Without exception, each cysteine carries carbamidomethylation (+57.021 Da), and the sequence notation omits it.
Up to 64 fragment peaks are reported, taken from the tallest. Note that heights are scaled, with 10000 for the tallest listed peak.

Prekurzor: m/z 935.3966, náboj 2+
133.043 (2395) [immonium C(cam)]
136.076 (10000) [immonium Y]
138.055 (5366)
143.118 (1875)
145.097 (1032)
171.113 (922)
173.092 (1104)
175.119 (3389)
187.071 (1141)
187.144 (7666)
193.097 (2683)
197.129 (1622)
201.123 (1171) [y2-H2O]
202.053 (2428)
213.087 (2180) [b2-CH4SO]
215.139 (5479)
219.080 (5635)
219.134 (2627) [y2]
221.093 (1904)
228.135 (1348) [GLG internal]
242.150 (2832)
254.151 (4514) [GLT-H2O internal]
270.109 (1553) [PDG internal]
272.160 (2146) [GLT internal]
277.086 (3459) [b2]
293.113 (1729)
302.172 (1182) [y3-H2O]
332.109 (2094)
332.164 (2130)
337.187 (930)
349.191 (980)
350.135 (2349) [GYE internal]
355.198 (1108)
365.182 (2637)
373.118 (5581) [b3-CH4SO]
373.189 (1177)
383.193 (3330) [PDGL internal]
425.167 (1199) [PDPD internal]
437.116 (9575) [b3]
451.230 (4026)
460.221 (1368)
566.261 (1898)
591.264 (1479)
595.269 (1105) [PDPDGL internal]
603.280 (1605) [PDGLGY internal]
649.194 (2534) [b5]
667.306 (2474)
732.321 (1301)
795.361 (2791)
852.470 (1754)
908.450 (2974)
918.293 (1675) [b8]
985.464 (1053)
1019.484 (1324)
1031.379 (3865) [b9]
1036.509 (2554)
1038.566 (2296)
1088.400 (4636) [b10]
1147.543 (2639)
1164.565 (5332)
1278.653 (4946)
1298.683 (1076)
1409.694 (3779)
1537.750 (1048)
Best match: M[+15.9949]ECPDPDGLGYEGLTLS 90%
Elemental formula: C78H120N18O31S2; Precursor error: -1.2 ppm; Share of listed intensity explained: 40%; Bond coverage: 7 of 16; Measured neutral mass: 1868.779 Da

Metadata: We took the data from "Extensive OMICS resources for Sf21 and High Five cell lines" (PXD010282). Species in the dataset: Spodoptera frugiperda and Trichoplusia ni. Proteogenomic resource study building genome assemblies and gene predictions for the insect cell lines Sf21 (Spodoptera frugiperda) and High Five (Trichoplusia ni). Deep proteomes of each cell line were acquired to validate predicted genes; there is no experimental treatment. Sample details: strain: Sf21; material: cells; extract: tryptic peptides, high pH reversed-phase prefractionated; method: MaxQuant Andromeda peak list, HCD FTMS. Proteins were proteolysed with trypsin. Charge deconvolution was applied to those fragments whose charge was readable.